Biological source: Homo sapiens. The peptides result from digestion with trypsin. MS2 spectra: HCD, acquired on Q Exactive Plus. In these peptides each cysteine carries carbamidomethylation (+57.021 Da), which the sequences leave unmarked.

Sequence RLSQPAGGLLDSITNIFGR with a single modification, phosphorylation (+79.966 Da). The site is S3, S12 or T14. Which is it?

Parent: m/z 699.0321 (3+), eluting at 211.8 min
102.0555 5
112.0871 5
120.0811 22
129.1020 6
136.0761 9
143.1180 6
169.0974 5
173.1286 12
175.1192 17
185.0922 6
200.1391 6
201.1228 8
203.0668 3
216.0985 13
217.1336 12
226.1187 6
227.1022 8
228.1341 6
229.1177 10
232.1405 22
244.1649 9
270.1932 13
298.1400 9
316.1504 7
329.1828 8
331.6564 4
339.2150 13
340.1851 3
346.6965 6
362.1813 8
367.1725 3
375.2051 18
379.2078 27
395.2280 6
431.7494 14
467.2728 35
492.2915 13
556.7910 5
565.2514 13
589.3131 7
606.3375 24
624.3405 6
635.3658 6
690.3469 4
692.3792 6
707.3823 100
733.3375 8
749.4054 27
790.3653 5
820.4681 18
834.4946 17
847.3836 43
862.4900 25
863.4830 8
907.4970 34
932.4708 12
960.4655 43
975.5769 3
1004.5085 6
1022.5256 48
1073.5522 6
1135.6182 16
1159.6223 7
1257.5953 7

S3 is the site: RLS(ph)QPAGGLLDSITNIFGR. The assignment to S3 agrees with b8 at 847.3836, b9 at 960.4655 and y9 at 1022.5256, while the assignment to S12 does not. Looking at y6 at 707.3823, b9 at 960.4655 and y9 at 1022.5256, the match is with S3, not with T14.

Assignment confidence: 99%
Labelled peaks: 112.09 imm(R-NH3) | 120.08 imm(F) | 169.10 internal-PA | 173.13 internal-SI-CO | 175.12 y1 | 200.14 internal-NI-CO | 201.12 internal-SI | 203.07 internal-DS | 216.10 internal-TN | 226.12 internal-QP | 228.13 internal-NI | 229.12 internal-LD | 232.14 y2 | 270.19 b2 | 298.14 internal-LDS-H2O | 316.15 internal-LDS | 329.18 internal-ITN | 331.66 b5 2+ | 339.22 b3-H3PO4 | 346.70 b7-H3PO4 2+ | 362.18 y3-NH3 | 367.17 b6 2+ | 375.21 b8-H3PO4 2+ | 379.21 y3 | 431.75 b9-H3PO4 2+ | 467.27 b4-H3PO4 | 492.29 y4 | 565.25 b4 | 589.31 y5-NH3 | 606.34 y5 | 635.37 b6-H3PO4 | 690.35 y6-NH3 | 692.38 b7-H3PO4 | 707.38 y6 | 733.34 b6 | 749.41 b8-H3PO4 | 790.37 b7 | 820.47 y7 | 847.38 b8 | 862.49 b9-H3PO4 | 907.50 y8 | 932.47 b17 2+ | 960.47 b9 | 975.58 b10-H3PO4 | 1004.51 y9-H2O | 1022.53 y9 | 1073.55 b10 | 1135.62 y10 | 1257.60 b12-H2O